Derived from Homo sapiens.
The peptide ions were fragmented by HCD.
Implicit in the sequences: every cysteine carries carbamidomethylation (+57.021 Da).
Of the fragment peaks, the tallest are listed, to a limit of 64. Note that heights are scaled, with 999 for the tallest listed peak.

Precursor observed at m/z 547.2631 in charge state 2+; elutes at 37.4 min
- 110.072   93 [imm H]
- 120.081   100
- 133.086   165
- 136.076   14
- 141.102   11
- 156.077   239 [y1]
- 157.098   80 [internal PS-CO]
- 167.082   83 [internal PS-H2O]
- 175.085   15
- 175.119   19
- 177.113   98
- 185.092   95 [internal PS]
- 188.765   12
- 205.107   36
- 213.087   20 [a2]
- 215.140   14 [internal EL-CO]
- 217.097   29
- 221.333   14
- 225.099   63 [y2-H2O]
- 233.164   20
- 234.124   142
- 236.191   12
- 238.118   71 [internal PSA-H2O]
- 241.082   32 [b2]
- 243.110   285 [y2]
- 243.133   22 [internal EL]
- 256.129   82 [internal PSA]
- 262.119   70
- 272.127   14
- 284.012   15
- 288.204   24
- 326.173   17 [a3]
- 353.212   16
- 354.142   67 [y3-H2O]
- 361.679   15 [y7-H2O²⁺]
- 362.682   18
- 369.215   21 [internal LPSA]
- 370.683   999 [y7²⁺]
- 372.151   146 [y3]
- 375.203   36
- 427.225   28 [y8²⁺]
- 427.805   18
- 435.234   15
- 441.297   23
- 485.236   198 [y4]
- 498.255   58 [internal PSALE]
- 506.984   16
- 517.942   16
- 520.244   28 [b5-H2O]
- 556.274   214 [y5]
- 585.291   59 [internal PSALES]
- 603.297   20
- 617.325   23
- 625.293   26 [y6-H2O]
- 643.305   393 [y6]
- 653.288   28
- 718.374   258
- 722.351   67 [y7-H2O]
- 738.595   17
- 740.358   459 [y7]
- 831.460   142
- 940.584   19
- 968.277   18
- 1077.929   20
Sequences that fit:
1. [-17.0265]-QELPSALESH	99%
Mods: cyclisation to pyroglutamate on the N-terminus
Calculated mass: 1092.5088 Da
Mass error: +2.6 ppm
Protein match: Zinc finger protein 24 (ZNF24, P17028)
Organism: Homo sapiens
Residues the ladder does not order: Q1-E2